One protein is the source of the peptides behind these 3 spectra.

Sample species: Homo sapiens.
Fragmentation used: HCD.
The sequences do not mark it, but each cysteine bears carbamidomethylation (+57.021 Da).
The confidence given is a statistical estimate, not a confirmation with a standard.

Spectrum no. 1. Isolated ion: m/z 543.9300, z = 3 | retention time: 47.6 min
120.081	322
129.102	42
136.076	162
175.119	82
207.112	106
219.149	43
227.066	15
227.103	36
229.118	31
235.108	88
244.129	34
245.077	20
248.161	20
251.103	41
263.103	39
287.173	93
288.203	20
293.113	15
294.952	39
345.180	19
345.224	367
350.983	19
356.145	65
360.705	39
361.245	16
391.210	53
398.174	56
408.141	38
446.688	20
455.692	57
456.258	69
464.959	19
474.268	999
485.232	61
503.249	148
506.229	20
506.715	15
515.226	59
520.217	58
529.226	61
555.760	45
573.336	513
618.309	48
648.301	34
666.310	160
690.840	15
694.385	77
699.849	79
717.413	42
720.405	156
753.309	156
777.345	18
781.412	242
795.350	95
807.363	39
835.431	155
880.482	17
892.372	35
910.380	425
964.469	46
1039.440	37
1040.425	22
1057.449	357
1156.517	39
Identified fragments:
- y1 +R, 175.119
- y2 +L, 288.203
- y3 +G, 345.224
- y4 +E, 474.268
- y5 +V, 573.336
- y5++, 287.173
- y6 +F, 720.405
- y6++, 360.705
- y7 +D, 835.431
- y8 +E, 964.469
- b2 +KD, 244.129
- b3 +T, 345.180
- b5 +GT, 503.249
- b6 +Y, 666.310
- b7 +E, 795.350
- b8 +D, 910.380
- b8++, 455.692
- b9 +F, 1057.449
- b9++, 529.226
- b10 +V, 1156.517
- y4-H2O, 456.258
- y9-NH3++, 555.760
- b2-NH3, 227.103
- b5-H2O, 485.232
- b6-H2O, 648.301
- b7-H2O, 777.345
- b8-H2O, 892.372
- b8-H2O++, 446.688
- b9-H2O, 1039.440
- b9-NH3, 1040.425
- b9-H2O++, 520.217
- int. ED-H2O, 227.066
- int. VE, 229.118
- int. DF-CO, 235.108
- int. ED, 245.077
- int. DF, 263.103
- int. YE, 293.113
- int. YED, 408.141
- imm(F), 120.081
- imm(Y), 136.076
Top hit: KDTGTYEDFVEGLR
Reliability: confident, 99%
Competing matches: none

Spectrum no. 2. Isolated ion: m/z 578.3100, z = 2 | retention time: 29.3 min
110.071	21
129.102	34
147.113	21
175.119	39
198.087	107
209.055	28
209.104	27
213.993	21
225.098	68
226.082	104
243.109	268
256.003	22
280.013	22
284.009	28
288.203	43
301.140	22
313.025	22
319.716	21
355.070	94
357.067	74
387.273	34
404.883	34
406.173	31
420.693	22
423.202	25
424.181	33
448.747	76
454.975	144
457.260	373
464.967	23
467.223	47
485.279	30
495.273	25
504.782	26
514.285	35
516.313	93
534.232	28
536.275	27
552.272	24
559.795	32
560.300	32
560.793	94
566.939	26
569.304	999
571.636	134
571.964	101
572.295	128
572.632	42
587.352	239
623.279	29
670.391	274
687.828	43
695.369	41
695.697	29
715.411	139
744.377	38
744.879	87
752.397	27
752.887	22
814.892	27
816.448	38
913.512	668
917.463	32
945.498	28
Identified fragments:
- y1 +R, 175.119
- y2 +L, 288.203
- y3 +V, 387.273
- y4 +E, 516.313
- y5 +A, 587.352
- y6 +Q, 715.411
- y8 +PT, 913.512
- y8++, 457.260
- y9++ +N, 514.285
- b2 +QN, 243.109
- y8-NH3++, 448.747
- b2-H2O, 225.098
- b2-NH3, 226.082
- b4-H2O, 423.202
- b4-NH3, 424.181
- b6-NH3, 623.279
- p-H2O++, 569.304
Top hit: QNPTQAEVLR
Reliability: confident, 99%
Competing matches: none

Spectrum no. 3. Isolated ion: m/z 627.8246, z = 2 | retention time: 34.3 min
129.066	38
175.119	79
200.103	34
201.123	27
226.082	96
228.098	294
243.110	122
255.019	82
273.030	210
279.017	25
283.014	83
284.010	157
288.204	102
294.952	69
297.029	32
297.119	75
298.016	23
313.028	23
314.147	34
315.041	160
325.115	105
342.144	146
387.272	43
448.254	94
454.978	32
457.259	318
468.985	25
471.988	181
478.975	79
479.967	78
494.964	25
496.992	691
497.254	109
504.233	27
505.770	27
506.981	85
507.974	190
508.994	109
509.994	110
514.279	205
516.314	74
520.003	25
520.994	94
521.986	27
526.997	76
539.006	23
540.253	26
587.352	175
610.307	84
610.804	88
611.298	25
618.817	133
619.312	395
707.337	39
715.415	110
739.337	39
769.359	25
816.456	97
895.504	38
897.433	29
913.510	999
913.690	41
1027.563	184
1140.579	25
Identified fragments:
- y1 +R, 175.119
- y2 +L, 288.204
- y3 +V, 387.272
- y4 +E, 516.314
- y5 +A, 587.352
- y6 +Q, 715.415
- y7 +T, 816.456
- y8 +P, 913.510
- y8++, 457.259
- y9 +N, 1027.563
- y9++, 514.279
- b2 +[+42.0106]-GQ, 228.098
- b3 +N, 342.144
- b7, 739.337
- y8-H2O, 895.504
- y8-H2O++, 448.254
- y9-NH3++, 505.770
- b3-NH3, 325.115
- a2, 200.103
- a3, 314.147
- p-H2O++, 618.817
- p-NH3++, 619.312
- int. QN, 243.110
Top hit: [+42.0106]-GQNPTQAEVLR
Reliability: confident, 99%
Competing matches: none

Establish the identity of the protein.
Myosin light chain 3 (MYL3, P08590).

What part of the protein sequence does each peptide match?
GQNPTQAEVLR (84-94), QNPTQAEVLR (85-94), KDTGTYEDFVEGLR (125-138).

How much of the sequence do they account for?
13% of the sequence (25 out of 195 residues).